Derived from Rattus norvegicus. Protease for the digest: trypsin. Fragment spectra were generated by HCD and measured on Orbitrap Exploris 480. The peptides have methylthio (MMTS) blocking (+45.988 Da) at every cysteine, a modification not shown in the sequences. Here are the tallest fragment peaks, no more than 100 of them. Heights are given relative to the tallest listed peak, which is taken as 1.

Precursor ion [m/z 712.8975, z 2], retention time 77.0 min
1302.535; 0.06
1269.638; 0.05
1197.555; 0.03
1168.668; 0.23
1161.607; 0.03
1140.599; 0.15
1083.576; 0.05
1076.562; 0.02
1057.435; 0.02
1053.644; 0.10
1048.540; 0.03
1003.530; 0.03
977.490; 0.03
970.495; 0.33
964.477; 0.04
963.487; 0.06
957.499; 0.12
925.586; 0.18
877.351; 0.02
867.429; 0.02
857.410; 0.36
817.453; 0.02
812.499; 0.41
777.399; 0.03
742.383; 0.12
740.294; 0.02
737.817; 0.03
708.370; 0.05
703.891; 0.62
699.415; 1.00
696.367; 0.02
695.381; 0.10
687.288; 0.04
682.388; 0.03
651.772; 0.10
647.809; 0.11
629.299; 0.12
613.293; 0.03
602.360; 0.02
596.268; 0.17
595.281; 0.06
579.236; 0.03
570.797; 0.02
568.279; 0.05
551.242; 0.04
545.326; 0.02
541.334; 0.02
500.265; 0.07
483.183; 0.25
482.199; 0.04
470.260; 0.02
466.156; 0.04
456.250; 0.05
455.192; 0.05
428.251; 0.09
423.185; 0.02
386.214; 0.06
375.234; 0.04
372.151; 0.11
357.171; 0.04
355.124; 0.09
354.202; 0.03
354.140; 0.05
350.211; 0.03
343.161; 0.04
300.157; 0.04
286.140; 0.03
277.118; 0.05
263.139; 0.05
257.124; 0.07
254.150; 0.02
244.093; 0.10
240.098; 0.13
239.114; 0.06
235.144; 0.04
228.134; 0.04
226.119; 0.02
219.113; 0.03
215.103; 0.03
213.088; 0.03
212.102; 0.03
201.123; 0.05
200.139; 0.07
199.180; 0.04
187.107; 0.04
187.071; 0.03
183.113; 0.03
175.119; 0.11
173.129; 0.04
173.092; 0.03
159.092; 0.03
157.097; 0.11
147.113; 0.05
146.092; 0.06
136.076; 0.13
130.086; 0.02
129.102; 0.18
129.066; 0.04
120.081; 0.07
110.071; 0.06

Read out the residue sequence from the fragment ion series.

A neutral mass of 1423.780 Da follows from the precursor at m/z 712.8975 with charge 2+.

With water plus a proton (19.018) as the starting point, the y ladder from the C-terminus reads:
y1 175.119: +156.101 = R
y3 375.234: +200.115 = a mass that would fit L/I + S, or T + V
y5 602.360: +227.126 = a mass that would fit A + R, or L/I + N, or Q + V
y6 699.415: +97.055 = P
y7 812.499: +113.084 = L/I
y8 925.586: +113.087 = L/I
y9 1053.644: +128.058 = Q
y10 1168.668: +115.024 = D
What is left from the last y ion to MH+: 256.12 = a gap consistent with Q + Q

We read the b series from the N-terminus, starting from a proton (1.007):
b2 257.124: +256.117 = a gap consistent with Q + Q
b3 372.151: +115.027 = D
b5 613.293: +241.142 = a mass that would fit L/I + Q

Result: <gap 256.117>DQLLP<gap 227.126><gap 200.115>R, incomplete where a mass is shown. Mass does not tell L from I, so L stands for either.

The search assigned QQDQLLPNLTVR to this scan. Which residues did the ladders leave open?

256.117 = QQ (calculated 256.117)
227.126 = NL (calculated 227.127)
200.115 = TV (calculated 200.116)
The whole peptide comes to 1423.778 Da, against 1423.780 measured.

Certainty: very strong
Annotated peaks:
173.129 → int. TV-CO
175.119 → y1
183.113 → int. TV-H2O
200.139 → int. NL-CO
201.123 → int. TV
212.102 → int. PN
228.134 → int. NL
239.114 → b2-H2O
240.098 → b2-NH3
244.093 → int. QD
257.124 → b2
350.211 → y6 2+
354.140 → b3-H2O
355.124 → b3-NH3
372.151 → b3
375.234 → y3
428.251 → int. NLTV
470.260 → int. DQLL
482.199 → b4-H2O
483.183 → b4-NH3
595.281 → b5-H2O
596.268 → b5-NH3
602.360 → y5
613.293 → b5
682.388 → y6-NH3
699.415 → y6
703.891 → parent-H2O 2+
708.370 → b6-H2O
812.499 → y7
925.586 → y8
1053.644 → y9
1168.668 → y10
Probably mixed in: GVEGLIDIENPNR (2+), giving b2 157.097, b3 286.140, b4 343.161, y3 386.214, y5 629.299, y6 742.383, y7 857.410, y8 970.495, y9 1083.576, y10 1140.599, y11 1269.638